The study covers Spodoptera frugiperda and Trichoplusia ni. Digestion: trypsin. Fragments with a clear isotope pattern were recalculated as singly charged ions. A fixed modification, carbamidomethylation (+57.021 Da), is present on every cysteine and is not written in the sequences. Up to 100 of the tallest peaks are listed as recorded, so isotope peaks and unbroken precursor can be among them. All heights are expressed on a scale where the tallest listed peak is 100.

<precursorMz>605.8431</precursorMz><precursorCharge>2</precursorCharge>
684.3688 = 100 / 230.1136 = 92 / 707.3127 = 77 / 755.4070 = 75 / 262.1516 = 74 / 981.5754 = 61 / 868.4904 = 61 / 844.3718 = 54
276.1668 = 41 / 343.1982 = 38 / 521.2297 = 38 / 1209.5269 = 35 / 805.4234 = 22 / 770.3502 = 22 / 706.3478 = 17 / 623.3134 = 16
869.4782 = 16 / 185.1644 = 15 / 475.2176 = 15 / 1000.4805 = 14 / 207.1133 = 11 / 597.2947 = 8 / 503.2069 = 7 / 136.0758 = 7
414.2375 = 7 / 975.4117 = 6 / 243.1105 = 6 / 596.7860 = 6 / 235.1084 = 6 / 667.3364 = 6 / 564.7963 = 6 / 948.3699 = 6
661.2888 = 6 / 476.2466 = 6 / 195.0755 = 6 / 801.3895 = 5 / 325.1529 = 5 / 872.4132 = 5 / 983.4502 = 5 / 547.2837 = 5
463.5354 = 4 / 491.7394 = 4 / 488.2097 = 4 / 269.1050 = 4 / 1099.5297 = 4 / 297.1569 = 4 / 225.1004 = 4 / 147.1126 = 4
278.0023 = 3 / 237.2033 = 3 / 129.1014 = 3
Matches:
* TQIIAPPVDTR (99%)
PTMs: none
Monoisotopic mass: 1209.6717 Da
Backbone bonds with an ion: 5 of 10
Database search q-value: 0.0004
Order not shown by the fragments: T1-Q2, P6-D9, T10-R11
Peak annotations: 230.1136 [b2] | 276.1668 [y2] | 343.1982 [b3] | 667.3364 [y6-17] | 684.3688 [y6] | 755.4070 [y7] | 868.4904 [y8] | 981.5754 [y9]